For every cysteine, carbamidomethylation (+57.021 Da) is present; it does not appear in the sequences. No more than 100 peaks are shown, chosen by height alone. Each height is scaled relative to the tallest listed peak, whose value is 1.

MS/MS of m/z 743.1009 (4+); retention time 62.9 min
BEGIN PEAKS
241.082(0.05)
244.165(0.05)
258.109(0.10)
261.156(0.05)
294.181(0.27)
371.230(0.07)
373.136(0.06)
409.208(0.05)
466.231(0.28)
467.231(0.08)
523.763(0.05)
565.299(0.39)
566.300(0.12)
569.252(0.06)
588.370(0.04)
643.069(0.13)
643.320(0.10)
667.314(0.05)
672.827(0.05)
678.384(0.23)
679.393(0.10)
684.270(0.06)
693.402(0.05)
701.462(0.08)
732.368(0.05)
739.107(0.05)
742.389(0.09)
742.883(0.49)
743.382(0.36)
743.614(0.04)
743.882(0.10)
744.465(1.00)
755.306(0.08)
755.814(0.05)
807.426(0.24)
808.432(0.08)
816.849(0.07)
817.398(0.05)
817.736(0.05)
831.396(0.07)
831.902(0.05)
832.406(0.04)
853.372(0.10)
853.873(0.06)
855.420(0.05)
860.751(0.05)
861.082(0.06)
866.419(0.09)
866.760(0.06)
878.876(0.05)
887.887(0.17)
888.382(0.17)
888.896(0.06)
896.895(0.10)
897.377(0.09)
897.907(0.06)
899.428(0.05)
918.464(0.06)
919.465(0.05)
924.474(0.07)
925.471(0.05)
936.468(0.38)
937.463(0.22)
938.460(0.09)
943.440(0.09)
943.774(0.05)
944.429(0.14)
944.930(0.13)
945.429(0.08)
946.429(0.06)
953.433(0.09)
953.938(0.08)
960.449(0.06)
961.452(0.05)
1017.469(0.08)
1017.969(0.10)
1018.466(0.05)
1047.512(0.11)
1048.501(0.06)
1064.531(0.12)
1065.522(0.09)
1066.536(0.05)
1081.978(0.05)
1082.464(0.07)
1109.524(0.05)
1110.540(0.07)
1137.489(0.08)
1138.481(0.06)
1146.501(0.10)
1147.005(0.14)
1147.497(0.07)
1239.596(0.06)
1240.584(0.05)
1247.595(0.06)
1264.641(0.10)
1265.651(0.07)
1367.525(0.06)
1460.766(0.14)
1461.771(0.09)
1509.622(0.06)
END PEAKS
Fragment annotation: 258.109 -> b3 | 294.181 -> y2 | 373.136 -> b4 | 409.208 -> y3 | 466.231 -> y4 | 467.231 -> y4 M+1 | 523.763 -> y9-H2O++ | 565.299 -> y5 | 566.300 -> y5 M+1 | 569.252 -> b16+++ | 678.384 -> y6 | 679.393 -> y6 M+1 | 755.306 -> b14++ | 755.814 -> b14++ M+1 | 807.426 -> y7 | 808.432 -> y7 M+1 | 853.372 -> b16++ | 853.873 -> b16++ M+1 | 866.419 -> y23+++ | 866.760 -> y23+++ M+1 | 887.887 -> b17-H2O++ | 888.382 -> b17-H2O++ M+1 | 896.895 -> b17++ | 918.464 -> y8-H2O | 919.465 -> y8-H2O M+1 | 936.468 -> y8 | 937.463 -> y8 M+1 | 938.460 -> y8 M+2 | 944.429 -> b18-H2O++ | 944.930 -> b18-H2O++ M+1 | 945.429 -> b18-H2O++ M+2 | 953.433 -> b18++ | 953.938 -> b18++ M+1 | 1017.469 -> b19++ | 1017.969 -> b19++ M+1 | 1018.466 -> b19++ M+2 | 1064.531 -> y9 | 1081.978 -> b20++ | 1137.489 -> b21-H2O++ | 1146.501 -> b21++ | 1147.005 -> b21++ M+1 | 1147.497 -> b21++ M+2 | 1264.641 -> y11 | 1265.651 -> y11 M+1 | 1460.766 -> y13 | 1461.771 -> y13 M+1 | 1509.622 -> b14
Call: AADDPENGERESHTPVSIQEEIVGDFK (0.99)
Modified residues: none | Error: +2.0 ppm | Matched intensity: 53% | From protein: Nucleosome-remodeling factor subunit BPTF (BPTF, Q12830) | Protein's organism: Homo sapiens | Precursor neutral mass: 2968.374 Da | Order not fixed by the main ion series: A1-D3, P5-T14, P15-V16, F26-K27

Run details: The sample was prepared from Homo sapiens. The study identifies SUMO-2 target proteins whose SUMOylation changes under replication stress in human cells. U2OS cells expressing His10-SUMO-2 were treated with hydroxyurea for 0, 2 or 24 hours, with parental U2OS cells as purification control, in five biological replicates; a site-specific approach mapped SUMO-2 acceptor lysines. Conditions of this sample: strain: U2OS; treatment: hydroxyurea; time: 24 h; extract: His10-SUMO-2 conjugate purification (denaturing). The enzyme used for digestion was trypsin. Fragmentation: HCD.